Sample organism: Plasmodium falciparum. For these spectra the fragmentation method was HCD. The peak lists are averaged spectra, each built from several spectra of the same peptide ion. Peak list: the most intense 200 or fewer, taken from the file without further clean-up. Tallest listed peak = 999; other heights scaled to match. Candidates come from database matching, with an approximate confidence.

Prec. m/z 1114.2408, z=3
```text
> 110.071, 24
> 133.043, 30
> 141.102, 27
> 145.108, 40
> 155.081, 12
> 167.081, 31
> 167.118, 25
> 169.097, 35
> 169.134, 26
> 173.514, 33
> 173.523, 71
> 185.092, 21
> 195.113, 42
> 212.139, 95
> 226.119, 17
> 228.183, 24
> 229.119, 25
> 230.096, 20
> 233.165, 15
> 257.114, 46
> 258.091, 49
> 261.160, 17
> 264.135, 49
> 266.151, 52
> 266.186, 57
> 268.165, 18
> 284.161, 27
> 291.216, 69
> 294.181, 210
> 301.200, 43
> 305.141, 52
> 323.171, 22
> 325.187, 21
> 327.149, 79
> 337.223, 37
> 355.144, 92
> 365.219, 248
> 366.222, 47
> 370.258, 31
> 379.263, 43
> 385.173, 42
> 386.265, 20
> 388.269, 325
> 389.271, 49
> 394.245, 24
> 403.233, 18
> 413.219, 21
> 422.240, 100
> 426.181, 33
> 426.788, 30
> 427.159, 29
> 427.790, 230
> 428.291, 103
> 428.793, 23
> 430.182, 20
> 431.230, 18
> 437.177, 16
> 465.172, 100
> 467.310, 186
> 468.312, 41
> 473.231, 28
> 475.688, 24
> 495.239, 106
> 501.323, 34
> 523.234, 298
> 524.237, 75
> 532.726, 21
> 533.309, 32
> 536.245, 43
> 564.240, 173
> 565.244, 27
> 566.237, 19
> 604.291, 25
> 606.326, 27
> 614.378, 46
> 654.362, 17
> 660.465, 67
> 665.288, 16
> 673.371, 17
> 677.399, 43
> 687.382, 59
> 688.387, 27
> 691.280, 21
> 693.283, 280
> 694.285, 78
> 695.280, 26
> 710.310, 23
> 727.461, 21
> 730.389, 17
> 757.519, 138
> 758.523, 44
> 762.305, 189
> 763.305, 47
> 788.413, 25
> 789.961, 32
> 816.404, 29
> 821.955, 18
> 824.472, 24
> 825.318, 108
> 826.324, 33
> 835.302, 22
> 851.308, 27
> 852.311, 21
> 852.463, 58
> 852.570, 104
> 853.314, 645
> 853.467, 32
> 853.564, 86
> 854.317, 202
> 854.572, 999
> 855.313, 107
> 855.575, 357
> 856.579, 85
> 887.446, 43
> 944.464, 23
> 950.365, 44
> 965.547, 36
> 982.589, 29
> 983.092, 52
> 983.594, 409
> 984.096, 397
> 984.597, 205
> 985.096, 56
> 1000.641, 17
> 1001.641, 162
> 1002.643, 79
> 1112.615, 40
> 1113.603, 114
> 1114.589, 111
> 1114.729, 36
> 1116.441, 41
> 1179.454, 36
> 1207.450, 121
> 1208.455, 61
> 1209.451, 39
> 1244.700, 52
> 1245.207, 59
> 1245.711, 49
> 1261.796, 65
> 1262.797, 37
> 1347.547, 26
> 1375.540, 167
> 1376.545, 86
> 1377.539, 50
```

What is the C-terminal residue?
That is lysine (K).

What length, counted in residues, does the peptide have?
Residues: 26.

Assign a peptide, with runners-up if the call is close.
(itraq4)-C(cam)C(cam)VEC(cam)PPC(cam)PAPPVAGPSVFLFPPK(itraq4)PK(itraq4)
How sure: 0.99

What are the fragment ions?
  133.04 C(cam) immonium
  141.10 internal PA-CO
  145.11 whole tag
  155.08 internal GP
  167.08 internal PS-H2O
  167.12 internal PP-CO
  169.10 internal PA
  185.09 internal PS
  195.11 internal PP
  226.12 internal AGP
  229.12 internal VE
  230.10 internal C(cam)P-CO
  233.17 internal FL-CO
  258.09 internal C(cam)P
  261.16 internal FL
  266.15 internal PAP
  268.17 internal PVA
  284.16 internal PSV
  291.22 y1
  294.18 internal PPV
  305.14 b1
  325.19 internal PVAG
  355.14 internal C(cam)PP
  365.22 internal APPV
  366.22 internal APPV iso1
  370.26 y2-H2O
  379.26 y4++
  388.27 y2
  389.27 y2 iso1
  422.24 internal PPVAG
  426.18 internal PC(cam)PA
  427.79 y5++
  428.29 y5++ iso1
  428.79 y5++ iso2
  431.23 internal PSVF
  437.18 a2
  465.17 b2
  467.31 internal PPK(itraq4)
  468.31 internal PPK(itraq4) iso1
  501.32 y6++
  523.23 internal PPC(cam)PA
  524.24 internal PPC(cam)PA iso1
  533.31 internal PAPPVA
  536.25 a3
  564.24 b3
  565.24 b3 iso1
  614.38 internal FPPK(itraq4)
  660.47 y3
  665.29 a4
  693.28 b4
  694.29 b4 iso1
  695.28 b4 iso2
  757.52 y4
  758.52 y4 iso1
  825.32 a5
  826.32 a5 iso1
  835.30 b5-H2O
  853.31 b5
  854.32 b5 iso1
  854.57 y5
  855.31 b5 iso2
  855.58 y5 iso1
  856.58 y5 iso2
  950.37 b6
  983.59 y16++
  984.10 y16++ iso1
  984.60 y16++ iso2
  985.10 y16++ iso3
  1001.64 y6
  1002.64 y6 iso1
  1179.45 a8
  1207.45 b8
  1208.46 b8 iso1
  1209.45 b8 iso2
  1244.70 y21++
  1245.21 y21++ iso1
  1245.71 y21++ iso2
  1261.80 y8
  1262.80 y8 iso1
  1347.55 a10
  1375.54 b10
  1376.55 b10 iso1
  1377.54 b10 iso2

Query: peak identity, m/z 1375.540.
The ion observed at m/z 1375.540 is b10. It represents the first 10 residues (CCVECPPCPA), charge 1+.